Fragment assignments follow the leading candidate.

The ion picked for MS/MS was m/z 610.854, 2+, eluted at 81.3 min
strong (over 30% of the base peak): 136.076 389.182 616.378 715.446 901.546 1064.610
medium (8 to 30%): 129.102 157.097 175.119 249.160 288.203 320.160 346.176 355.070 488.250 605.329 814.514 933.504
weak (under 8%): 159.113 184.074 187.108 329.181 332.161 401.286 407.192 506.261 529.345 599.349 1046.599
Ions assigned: 175.119 y1 +R, 288.203 y2 +I, 401.286 y3 +L, 529.345 y4 +Q, 616.378 y5 +S, 715.446 y6 +V, 814.514 y7 +V, 901.546 y8 +S, 1064.610 y9 +Y, 157.097 b1 +[Carbamyl]-L, 320.160 b2 +Y, 407.192 b3 +S, 506.261 b4 +V, 605.329 b5 +V, 933.504 b8 +SQL, 599.349 y5-NH3, 389.182 b3-H2O, 488.250 b4-H2O, 129.102 a1, 159.113 int(SV-CO), 187.108 int(SV), 329.181 int(SQL), 136.076 imm. Y
Likeliest peptide: [Carbamyl]-LYSVVSQLIR (99%)
Modifications: carbamylation on the N-terminus; Formula: C55H93N15O16; Calculated monoisotopic mass: 1219.6925 Da; Backbone bonds with an ion: 9 of 9; Precursor neutral mass: 1219.693 Da; Order not shown by the fragments: none

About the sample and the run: The analysed material came from Homo sapiens. Recorded for this sample: clinical group: histologically normal; time: adult; material: CD4+ T cells; extract: basic reversed-phase peptide fractionation; method: basic reversed-phase fractionation, LTQ Orbitrap Elite; fraction: 04. Proteolysis: trypsin. The fragments were produced by HCD.